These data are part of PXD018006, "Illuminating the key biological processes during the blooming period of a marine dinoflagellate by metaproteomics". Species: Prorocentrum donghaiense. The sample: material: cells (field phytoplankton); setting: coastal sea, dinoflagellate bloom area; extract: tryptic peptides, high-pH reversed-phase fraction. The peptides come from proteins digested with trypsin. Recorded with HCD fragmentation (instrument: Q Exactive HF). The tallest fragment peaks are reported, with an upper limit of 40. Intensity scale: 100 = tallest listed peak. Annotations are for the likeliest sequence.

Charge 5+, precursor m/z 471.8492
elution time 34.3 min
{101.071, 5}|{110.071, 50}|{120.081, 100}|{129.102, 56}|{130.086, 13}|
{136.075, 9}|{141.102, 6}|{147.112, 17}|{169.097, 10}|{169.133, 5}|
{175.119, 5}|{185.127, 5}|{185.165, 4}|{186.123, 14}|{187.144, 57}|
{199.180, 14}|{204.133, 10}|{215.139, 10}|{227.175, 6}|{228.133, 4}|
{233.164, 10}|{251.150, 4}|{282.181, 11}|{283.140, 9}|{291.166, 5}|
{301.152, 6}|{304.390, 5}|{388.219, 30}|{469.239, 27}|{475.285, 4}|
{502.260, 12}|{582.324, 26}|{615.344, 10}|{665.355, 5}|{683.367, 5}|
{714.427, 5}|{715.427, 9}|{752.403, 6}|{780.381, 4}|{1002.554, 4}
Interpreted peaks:
147.11 y1 +K
204.13 y2 +G
291.17 y3 +S
388.22 y4 +P
502.26 y5 +N
615.34 y6 +I
752.40 y7 +H
1002.55 y9 +HL
780.38 y14++
301.15 b3 +N[+0.9840]GK
469.24 b5 +PA
582.32 b6 +L
683.37 b7 +T
129.10 y1-H2O
130.09 y1-NH3
186.12 y2-H2O
283.14 b3-H2O
665.36 b7-H2O
141.10 int PA-CO
169.10 int PA
185.13 int AL
187.14 int LT-CO
215.14 int LT
228.13 int IN
251.15 int HL
282.18 int PAL
110.07 H immonium
120.08 F immonium
First choice: N[+0.9840]GKPALTLFGDHTHLHINPSGK (high)
Molecular formula: C105H163N31O31 | Theoretical neutral mass: 2354.2131 Da | Precursor error: -1.5 ppm | Explained intensity: 86% | Cleavages seen: 13 of 21 | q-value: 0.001 | Order taken from the database: N1-K3, P4-A5, F9-T13, H14-L15